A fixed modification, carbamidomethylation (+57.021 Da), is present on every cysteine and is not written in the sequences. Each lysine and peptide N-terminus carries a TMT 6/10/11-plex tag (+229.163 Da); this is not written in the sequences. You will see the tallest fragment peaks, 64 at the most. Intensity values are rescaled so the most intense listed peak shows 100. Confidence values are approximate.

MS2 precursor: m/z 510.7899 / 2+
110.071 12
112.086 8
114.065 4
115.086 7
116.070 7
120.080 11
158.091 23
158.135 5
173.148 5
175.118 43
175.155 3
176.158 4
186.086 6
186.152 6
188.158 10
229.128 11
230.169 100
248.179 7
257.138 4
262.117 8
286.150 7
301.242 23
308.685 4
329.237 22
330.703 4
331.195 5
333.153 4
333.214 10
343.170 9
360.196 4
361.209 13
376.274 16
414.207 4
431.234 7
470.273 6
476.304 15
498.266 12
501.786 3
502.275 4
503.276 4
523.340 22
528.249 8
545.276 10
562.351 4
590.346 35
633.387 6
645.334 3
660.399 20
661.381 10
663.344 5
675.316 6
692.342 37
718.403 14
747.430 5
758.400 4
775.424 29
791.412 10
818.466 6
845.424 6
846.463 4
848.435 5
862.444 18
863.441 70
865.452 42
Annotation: 175.12 = y1; 360.20 = y4; 431.23 = y5; 545.28 = y6; 692.34 = y7; 329.24 = b1; 476.30 = b2; 590.35 = b3; 661.38 = b4; 718.40 = b5; 775.42 = b6; 846.46 = b7; 158.09 = y1-NH3; 229.13 = y2-NH3; 286.15 = y3-NH3; 343.17 = y4-NH3; 414.21 = y5-NH3; 528.25 = y6-NH3; 675.32 = y7-NH3; 758.40 = b6-NH3; 301.24 = a1; 562.35 = a3; 633.39 = a4; 747.43 = a6; 818.47 = a7; 501.79 = p-H2O^2; 502.28 = p-NH3^2; 186.09 = internal-NA; 262.12 = internal-FN; 333.15 = internal-FNA; 112.09 = imm(R-NH3); 120.08 = imm(F); 230.17 = intact tag
Hits:
- VFNAGGAR: 99%
Formula: C42[13C]4H74N13[15N]O12; Calculated mass: 1019.5715 Da; Explained intensity: 58%; Bond coverage: 7 of 7; Precursor neutral mass: 1019.565 Da

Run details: Protease for the digest: trypsin. Fragmentation technique: HCD.